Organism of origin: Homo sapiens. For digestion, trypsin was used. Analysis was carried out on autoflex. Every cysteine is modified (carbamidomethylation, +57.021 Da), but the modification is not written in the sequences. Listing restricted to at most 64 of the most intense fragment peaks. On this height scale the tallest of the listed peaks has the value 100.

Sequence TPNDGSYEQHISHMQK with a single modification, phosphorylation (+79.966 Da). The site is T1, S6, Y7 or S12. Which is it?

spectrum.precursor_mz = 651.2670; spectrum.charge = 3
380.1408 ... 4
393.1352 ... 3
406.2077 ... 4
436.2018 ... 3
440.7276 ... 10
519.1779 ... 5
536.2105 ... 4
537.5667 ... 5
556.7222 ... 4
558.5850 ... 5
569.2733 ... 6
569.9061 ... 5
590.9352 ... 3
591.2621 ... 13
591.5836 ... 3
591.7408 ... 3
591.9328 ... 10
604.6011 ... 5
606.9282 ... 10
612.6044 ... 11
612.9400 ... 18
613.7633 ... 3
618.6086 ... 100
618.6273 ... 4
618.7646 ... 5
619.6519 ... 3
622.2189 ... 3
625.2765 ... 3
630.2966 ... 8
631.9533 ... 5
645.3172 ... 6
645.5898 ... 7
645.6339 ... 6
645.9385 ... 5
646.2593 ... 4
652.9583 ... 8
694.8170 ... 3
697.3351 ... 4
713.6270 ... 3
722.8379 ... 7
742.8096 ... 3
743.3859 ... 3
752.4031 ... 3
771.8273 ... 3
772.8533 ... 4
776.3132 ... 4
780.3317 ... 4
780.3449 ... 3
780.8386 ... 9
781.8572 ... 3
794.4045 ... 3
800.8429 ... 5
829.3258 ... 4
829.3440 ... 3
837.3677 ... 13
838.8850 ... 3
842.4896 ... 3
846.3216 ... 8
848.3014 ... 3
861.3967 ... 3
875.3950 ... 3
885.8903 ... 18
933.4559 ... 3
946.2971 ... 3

The modification sits at T1, so the peptide is T[Phospho]PNDGSYEQHISHMQK. The observation of y12++ at 722.8379, y14++ at 837.3677 and y15++ at 885.8903 is consistent with T1 and inconsistent with S6. Agreement with y12++ at 722.8379, y14++ at 837.3677 and y15++ at 885.8903 is found for T1 but not for Y7. y7++ at 440.7276, y14++ at 837.3677 and y15++ at 885.8903 can be explained by T1 but not by S12.

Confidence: 99%
What each peak is: 618.61 -> p-H3PO4+++, 885.89 -> y15++, 837.37 -> y14++, 440.73 -> y7++, 846.32 -> b8-H3PO4, 630.30 -> y5, 722.84 -> y12++, 645.59 -> p-NH3+++, 569.27 -> y9++, 406.21 -> y3, 380.14 -> int(SYE), 771.83 -> y13-NH3++, 743.39 -> y6, 780.34 -> y13++